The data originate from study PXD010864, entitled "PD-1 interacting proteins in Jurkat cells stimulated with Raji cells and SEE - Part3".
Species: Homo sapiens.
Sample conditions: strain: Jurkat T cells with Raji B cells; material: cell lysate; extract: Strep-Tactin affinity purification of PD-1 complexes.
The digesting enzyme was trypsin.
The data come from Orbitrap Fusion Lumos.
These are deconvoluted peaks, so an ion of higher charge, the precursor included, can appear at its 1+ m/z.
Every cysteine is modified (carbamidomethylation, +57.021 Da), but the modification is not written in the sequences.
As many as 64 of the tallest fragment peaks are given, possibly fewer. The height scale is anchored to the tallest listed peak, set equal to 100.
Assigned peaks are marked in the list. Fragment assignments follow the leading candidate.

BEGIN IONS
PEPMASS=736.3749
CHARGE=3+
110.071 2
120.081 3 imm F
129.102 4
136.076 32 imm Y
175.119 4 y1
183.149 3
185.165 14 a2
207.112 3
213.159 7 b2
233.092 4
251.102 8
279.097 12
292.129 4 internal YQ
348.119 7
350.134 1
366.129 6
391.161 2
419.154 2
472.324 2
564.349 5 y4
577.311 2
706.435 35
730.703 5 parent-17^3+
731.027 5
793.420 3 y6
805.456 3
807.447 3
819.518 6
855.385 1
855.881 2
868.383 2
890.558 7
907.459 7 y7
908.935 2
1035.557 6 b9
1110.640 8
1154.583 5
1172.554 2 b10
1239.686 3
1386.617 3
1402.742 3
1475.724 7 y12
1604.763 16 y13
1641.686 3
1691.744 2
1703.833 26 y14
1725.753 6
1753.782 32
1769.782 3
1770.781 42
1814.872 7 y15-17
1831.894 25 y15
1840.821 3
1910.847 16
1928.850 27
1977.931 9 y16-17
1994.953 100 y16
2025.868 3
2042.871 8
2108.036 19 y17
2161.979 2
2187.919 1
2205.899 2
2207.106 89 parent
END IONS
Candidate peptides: {"VLYQVEGFVDKNNDLLYR, carrying a sodium ion in place of a proton (+21.982 Da) at an undetermined site": "90%"}
Species: Homo sapiens
Neutral mass: 2206.103 Da